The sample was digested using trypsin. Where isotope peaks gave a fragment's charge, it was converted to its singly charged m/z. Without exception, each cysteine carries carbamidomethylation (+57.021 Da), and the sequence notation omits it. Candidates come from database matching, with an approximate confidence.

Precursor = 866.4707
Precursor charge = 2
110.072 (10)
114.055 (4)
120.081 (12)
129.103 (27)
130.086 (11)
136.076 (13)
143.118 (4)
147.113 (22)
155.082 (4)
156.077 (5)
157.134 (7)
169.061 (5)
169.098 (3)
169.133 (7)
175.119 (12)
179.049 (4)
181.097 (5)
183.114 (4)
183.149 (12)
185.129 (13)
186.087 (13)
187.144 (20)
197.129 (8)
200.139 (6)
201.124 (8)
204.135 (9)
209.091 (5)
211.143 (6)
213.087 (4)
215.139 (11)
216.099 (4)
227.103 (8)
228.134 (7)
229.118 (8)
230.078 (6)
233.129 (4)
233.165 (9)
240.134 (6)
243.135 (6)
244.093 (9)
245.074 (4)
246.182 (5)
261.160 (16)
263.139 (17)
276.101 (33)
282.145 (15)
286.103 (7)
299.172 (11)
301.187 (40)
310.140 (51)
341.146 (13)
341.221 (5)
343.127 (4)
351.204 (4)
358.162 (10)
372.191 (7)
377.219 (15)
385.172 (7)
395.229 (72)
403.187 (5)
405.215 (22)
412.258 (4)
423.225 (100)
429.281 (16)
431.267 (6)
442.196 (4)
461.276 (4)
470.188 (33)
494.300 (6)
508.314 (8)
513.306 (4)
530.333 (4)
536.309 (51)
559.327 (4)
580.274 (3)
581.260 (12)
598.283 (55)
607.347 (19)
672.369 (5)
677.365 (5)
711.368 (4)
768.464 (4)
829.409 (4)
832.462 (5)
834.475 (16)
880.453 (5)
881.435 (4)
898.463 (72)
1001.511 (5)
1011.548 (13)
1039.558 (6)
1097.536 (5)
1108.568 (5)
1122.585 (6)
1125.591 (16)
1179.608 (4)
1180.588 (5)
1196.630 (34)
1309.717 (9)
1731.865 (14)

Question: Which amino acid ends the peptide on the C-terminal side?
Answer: Lysine (K)

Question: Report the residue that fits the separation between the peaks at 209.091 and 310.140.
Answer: A difference of 101.049 is observed; it matches threonine (T), residue mass 101.048.

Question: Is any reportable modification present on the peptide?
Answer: Yes. The peptide carries the following: cyclisation to pyroglutamate on the N-terminus.

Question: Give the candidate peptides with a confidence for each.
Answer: [-17.0265]-QPTLLANIPENEKPGK (99%)

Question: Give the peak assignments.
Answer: y1-H2O (129.103) | y1-NH3 (130.086) | y1 (147.113) | internal PG (155.082) | internal LA-CO (157.134) | a2 (181.097) | internal IP-CO (183.149) | internal LA (185.129) | internal AN (186.087) | internal TL-CO (187.144) | internal TL-H2O (197.129) | internal NI-CO (200.139) | y2 (204.135) | b2 (209.091) | internal IP (211.143) | internal TL (215.139) | internal EN-CO (216.099) | internal PE (227.103) | internal NI (228.134) | internal EN (244.093) | a3 (282.145) | internal LAN (299.172) | y3 (301.187) | b3 (310.140) | internal PEN (341.146) | internal NEK (372.191) | a4 (395.229) | b4-H2O (405.215) | y4-NH3 (412.258) | b4 (423.225) | y4 (429.281) | internal PENE (470.188) | a5 (508.314) | b5 (536.309) | internal PENEK (598.283) | b6 (607.347) | y6 (672.369) | b8 (834.475) | y8-H2O (880.453) | y8-NH3 (881.435) | y8 (898.463) | y9 (1011.548) | y10-NH3 (1108.568) | y10 (1125.591) | y11-NH3 (1179.608) | y11 (1196.630) | y12 (1309.717)

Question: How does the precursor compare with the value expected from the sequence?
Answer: A theoretical m/z of 866.4674 puts the error at +3.8 ppm.

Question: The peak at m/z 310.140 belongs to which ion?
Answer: mz=310.140; ion=b3; description=the first 3 residues (QPT), charge 1+

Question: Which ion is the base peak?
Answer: m/z 423.225: b4, the first 4 residues (QPTL), charge 1+.

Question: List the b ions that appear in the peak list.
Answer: b2, b3, b4, b5, b6 and b8.